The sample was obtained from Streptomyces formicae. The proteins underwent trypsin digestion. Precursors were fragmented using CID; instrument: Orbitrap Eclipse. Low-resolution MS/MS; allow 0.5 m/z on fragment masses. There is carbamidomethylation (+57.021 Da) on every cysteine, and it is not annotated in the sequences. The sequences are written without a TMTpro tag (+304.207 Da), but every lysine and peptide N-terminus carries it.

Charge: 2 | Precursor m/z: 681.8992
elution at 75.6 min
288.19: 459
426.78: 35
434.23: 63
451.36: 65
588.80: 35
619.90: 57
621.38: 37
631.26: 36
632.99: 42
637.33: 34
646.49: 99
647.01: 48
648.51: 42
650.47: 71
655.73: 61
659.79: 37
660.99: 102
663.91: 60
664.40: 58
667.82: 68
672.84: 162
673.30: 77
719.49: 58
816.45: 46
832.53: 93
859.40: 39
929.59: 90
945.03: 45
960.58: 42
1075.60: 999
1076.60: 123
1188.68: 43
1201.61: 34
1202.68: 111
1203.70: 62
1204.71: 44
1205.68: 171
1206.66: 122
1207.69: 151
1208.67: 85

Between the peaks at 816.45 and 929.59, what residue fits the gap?
A difference of 113.14 is observed; it matches leucine or isoleucine (L/I), residue mass 113.08.

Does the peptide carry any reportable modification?
None to report.

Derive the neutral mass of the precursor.
First m/z − 1.00728, then × 2: 1361.784 Da.

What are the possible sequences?
ELTALGADLR
Est. probability: 0.99

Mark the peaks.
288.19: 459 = y2
426.78: 35 = ?
434.23: 63 = b1
451.36: 65 = ?
588.80: 35 = ?
619.90: 57 = ?
621.38: 37 = ?
631.26: 36 = ?
632.99: 42 = ?
637.33: 34 = ?
646.49: 99 = ?
647.01: 48 = ?
648.51: 42 = b3
650.47: 71 = ?
655.73: 61 = ?
659.79: 37 = ?
660.99: 102 = ?
663.91: 60 = ?
664.40: 58 = ?
667.82: 68 = ?
672.84: 162 = prec-H2O++
673.30: 77 = ?
719.49: 58 = b4
816.45: 46 = y8
832.53: 93 = b5
859.40: 39 = ?
929.59: 90 = y9
945.03: 45 = ?
960.58: 42 = b7
1075.60: 999 = b8
1076.60: 123 = b8 13C
1188.68: 43 = b9
1201.61: 34 = ?
1202.68: 111 = ?
1203.70: 62 = ?
1204.71: 44 = ?
1205.68: 171 = ?
1206.66: 122 = ?
1207.69: 151 = ?
1208.67: 85 = ?

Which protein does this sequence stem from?
Deoxyribodipyrimidine photolyase (KY5_4394c, A0A291QCQ9), residues 115 to 124.

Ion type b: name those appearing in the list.
b1, b3, b4, b5, b7, b8 and b9.

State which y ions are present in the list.
y2, y8 and y9.